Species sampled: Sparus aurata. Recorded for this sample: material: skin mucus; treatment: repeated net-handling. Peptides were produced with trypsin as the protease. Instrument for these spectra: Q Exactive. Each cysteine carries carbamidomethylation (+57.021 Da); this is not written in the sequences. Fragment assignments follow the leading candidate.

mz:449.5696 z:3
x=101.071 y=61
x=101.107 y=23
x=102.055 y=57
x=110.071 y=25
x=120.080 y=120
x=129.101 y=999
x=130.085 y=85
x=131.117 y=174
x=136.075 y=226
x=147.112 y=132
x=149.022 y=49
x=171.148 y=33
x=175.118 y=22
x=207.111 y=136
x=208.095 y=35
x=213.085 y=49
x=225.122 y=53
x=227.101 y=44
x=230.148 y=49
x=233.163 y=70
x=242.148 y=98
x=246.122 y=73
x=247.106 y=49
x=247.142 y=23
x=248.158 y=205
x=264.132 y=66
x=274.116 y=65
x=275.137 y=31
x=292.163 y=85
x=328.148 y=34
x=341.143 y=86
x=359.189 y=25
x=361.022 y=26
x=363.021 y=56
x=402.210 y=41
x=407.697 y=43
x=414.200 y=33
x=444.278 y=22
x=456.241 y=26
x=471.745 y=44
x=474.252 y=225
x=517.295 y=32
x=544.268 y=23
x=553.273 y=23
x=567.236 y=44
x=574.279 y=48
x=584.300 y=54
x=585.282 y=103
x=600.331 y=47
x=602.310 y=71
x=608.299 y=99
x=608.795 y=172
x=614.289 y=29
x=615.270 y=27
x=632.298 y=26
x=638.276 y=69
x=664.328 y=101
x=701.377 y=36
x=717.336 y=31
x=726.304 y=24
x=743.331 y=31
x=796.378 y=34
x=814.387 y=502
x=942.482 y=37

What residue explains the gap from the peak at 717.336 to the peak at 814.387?
The gap comes to 97.051. The residue that fits is proline (P), residue mass 97.053.

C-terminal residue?
Residue: lysine (K).

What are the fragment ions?
imm(Q): 101.071
imm(K): 101.107
imm(E): 102.055
y1-H2O: 129.101
y1-NH3: 130.085
imm(Y): 136.075
y1: 147.112
PD internal: 213.085
b2-NH3: 225.122
PE internal: 227.101
y2-H2O: 230.148
b2: 242.148
y2: 248.158
YK internal: 292.163
PET internal: 328.148
PDQ internal: 341.143
y3-H2O: 359.189
y7^2: 407.697
y4-H2O: 456.241
y8^2: 471.745
y4: 474.252
y9-H2O^2: 544.268
y9^2: 553.273
PDQPE internal: 567.236
y5-H2O: 584.300
y5-NH3: 585.282
y5: 602.310
y10-H2O^2: 608.299
y10-NH3^2: 608.795
y6: 717.336
y7-H2O: 796.378
y7: 814.387
y8: 942.482

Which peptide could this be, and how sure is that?
IQYKPDQPETK (0.99)

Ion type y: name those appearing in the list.
y1, y2, y4, y5, y6, y7, y8 and y9.

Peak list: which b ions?
b2.